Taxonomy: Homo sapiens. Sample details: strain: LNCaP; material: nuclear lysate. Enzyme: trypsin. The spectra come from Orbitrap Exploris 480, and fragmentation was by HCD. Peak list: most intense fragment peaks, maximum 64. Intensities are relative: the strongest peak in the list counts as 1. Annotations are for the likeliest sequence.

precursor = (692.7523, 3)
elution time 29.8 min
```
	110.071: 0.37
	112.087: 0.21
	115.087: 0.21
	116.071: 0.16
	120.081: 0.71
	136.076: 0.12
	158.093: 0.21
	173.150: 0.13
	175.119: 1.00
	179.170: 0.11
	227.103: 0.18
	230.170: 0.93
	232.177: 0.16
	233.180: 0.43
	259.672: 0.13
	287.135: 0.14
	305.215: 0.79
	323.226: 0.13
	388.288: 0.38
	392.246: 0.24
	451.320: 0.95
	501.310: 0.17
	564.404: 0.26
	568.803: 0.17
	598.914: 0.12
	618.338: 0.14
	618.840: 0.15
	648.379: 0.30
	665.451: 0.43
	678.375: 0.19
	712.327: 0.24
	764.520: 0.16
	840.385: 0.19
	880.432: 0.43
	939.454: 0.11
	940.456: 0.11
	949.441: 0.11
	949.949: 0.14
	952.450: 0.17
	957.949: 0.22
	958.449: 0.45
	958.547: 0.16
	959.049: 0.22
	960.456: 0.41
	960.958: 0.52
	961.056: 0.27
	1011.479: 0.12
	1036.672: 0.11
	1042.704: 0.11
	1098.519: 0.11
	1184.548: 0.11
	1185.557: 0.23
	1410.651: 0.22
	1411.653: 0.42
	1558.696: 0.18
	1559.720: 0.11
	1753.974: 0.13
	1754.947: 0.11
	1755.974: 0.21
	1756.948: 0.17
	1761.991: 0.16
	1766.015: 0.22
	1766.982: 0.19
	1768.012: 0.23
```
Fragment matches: y1+ (451.32) | intact tag (305.22) | b6+ (880.43) | y3+ (665.45) | y2+ (564.40) | b1+ (392.25) | b4+ (678.38) | y4+ (764.52) | y5++ (598.91)
Best candidate: (tmtpro)-SGTQSDK(tmtpro)VTLK(tmtpro) (prob. 0.99)
Modifications: a TMTpro tag on the N-terminus, a TMTpro tag on K7 and a TMTpro tag on K11
Molecular formula: C72[13C]21H161N17[15N]6O28
Calculated monoisotopic mass: 2075.2408 Da
Error: -2.8 ppm
Explained intensity: 21%
Bonds covered: 7 of 10
Source protein: Vigilin (HDLBP, Q00341)
Position in protein: 840-850
Taxon: Homo sapiens
Neutral mass: 2075.235 Da
Order not fixed by the main ion series: G2-Q4, S5-D6